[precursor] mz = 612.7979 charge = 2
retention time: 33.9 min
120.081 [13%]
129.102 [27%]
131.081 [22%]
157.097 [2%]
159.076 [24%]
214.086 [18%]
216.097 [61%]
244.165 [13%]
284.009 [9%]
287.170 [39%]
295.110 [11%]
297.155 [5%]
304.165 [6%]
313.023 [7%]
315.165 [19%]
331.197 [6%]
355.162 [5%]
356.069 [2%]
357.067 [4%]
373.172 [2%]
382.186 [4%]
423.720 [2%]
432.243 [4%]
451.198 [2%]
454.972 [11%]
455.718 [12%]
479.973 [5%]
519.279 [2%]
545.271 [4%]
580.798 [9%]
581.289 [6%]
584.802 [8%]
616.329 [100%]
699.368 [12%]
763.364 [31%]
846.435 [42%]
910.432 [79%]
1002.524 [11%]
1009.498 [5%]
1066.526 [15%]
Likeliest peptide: SAGVFM(ox)PSTSPK
ID confidence: firm, 99%
Formula: C53H85N13O18S; Monoisotopic mass: 1223.5856 Da; From protein: Odontogenic ameloblast-associated protein (ODAM, A1E959); Measured neutral mass: 1223.581 Da; Residues whose order the peaks leave open: S1-A2, P11-K12
Interpreted peaks: immonium F = 120.081, y1-H2O = 129.102, a2 = 131.081, internal GV = 157.097, b2 = 159.076, b3 = 216.097, y2 = 244.165, a4 = 287.170, internal FM(ox) = 295.110, b4-H2O = 297.155, internal GVF = 304.165, b4 = 315.165, y3 = 331.197, internal PSTS = 373.172, y7^2 = 382.186, y8-CH4SO^2 = 423.720, y4 = 432.243, internal GVFM(ox) = 451.198, y8^2 = 455.718, y5 = 519.279, b6-CH4SO = 545.271, parent-CH4SO^2 = 580.798, y6 = 616.329, y7-CH4SO = 699.368, y7 = 763.364, y8-CH4SO = 846.435, y8 = 910.432, y10-CH4SO = 1002.524, y9 = 1009.498, y10 = 1066.526

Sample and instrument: Material from Homo sapiens was analysed. MS/MS fragmentation: HCD.